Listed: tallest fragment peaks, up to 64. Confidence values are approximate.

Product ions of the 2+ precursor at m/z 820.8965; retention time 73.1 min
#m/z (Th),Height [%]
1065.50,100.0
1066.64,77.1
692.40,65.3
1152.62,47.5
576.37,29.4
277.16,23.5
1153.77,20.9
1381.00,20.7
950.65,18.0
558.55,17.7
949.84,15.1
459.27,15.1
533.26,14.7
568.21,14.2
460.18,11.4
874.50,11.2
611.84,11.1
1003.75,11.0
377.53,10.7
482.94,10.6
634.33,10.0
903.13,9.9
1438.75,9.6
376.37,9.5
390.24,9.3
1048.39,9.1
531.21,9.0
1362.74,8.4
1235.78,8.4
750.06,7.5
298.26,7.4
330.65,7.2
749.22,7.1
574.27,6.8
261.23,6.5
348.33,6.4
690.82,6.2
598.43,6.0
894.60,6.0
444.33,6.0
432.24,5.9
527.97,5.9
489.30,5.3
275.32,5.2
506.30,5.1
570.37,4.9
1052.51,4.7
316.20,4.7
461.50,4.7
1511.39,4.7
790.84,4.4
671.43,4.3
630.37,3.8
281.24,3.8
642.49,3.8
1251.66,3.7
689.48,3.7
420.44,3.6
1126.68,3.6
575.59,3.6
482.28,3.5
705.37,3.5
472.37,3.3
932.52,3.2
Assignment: LFEVSPFEPW(+31.99)TTR (85%)
Mods: dioxidation on W10
Calculated mass: 1639.7882 Da
Precursor error: -6.0 ppm
Matched intensity: 59%
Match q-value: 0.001
Order taken from the database: L1-F2, P6-E8, P9-W10, T11-R13
Assigned peaks: 261.23 b2, 377.53 y3, 390.24 b3, 461.50 a4, 489.30 b4, 533.26 y8(2+), 558.55 b5-18, 576.37 b5, 690.82 y11(2+), 692.40 y5, 950.65 y7-18, 1065.50 y8, 1066.64 y8 isotope, 1152.62 y9, 1153.77 y9 isotope, 1251.66 y10, 1362.74 y11-18, 1381.00 y11, 1438.75 a12

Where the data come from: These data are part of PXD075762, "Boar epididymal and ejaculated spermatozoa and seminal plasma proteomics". Species sampled: Sus scrofa domesticus. The sample: strain: Pietrain; material: epididymal spermatozoa; health: mature fertile; fraction: gel band 18; extract: SDS extraction, SDS-PAGE in-gel tryptic digest. The peptides come from proteins digested with trypsin. The instrument was LTQ Orbitrap Velos, and the fragmentation method was CID. MS2 resolution: low (0.5 m/z tolerance).